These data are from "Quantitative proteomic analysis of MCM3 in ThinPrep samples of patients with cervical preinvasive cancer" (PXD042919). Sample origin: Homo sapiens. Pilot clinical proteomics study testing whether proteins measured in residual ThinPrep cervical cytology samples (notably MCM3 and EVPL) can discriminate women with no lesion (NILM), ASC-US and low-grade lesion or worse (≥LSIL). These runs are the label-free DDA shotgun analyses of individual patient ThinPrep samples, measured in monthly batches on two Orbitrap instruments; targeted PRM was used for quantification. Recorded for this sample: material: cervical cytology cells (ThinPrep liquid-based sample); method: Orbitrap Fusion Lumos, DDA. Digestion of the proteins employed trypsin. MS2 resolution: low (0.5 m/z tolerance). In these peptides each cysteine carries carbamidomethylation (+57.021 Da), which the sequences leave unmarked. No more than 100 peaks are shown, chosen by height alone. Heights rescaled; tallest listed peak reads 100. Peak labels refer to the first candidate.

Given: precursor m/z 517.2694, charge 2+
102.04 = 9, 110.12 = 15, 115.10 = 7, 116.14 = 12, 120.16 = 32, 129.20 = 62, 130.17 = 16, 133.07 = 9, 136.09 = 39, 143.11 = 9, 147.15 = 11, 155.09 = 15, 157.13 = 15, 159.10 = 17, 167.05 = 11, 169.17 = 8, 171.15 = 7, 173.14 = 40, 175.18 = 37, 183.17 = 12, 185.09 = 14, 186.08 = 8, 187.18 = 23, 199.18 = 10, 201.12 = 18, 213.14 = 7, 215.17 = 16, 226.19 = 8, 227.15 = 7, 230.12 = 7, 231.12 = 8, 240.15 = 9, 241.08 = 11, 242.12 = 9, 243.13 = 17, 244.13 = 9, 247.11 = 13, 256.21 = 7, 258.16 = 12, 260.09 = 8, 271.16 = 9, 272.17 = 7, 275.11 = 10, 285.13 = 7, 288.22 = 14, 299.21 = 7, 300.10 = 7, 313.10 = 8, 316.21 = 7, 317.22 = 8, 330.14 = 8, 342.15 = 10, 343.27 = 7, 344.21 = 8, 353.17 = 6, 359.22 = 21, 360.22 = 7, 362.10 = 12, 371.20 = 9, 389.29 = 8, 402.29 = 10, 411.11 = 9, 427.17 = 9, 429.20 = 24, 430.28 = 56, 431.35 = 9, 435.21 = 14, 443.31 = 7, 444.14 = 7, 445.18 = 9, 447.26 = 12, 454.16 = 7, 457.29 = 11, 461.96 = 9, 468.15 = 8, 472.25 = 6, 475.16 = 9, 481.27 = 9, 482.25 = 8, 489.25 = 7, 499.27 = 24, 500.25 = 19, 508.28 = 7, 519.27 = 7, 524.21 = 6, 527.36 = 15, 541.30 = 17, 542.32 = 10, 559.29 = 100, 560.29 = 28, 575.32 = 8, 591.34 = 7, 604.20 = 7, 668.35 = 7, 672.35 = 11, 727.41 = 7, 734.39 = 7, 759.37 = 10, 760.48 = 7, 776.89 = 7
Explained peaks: 175.18 [y1], 288.22 [y2], 359.22 [y3], 430.28 [y4], 559.29 [y5], 672.35 [y6], 759.37 [y7], 275.11 [b2], 362.10 [b3], 475.16 [b4], 604.20 [b5], 157.13 [y1-H2O], 541.30 [y5-H2O], 258.16 [b2-NH3], 344.21 [b3-H2O], 247.11 [a2], 271.16 [y2-NH3 or y5-H2O++], 508.28 [precursor-H2O++], 136.09 [Y immonium], 360.22 [y3 isotope], 431.35 [y4 isotope], 560.29 [y5 isotope]
Top candidate: (pyro)-QYSIEAALR [0.99]
Mass error: +0.2 ppm | Bond coverage: 7 of 8 | Source protein: Envoplakin (EVPL, Q92817) | Protein positions: 1746-1754 | Organism: Homo sapiens | Residues whose order the peaks leave open: Q1-Y2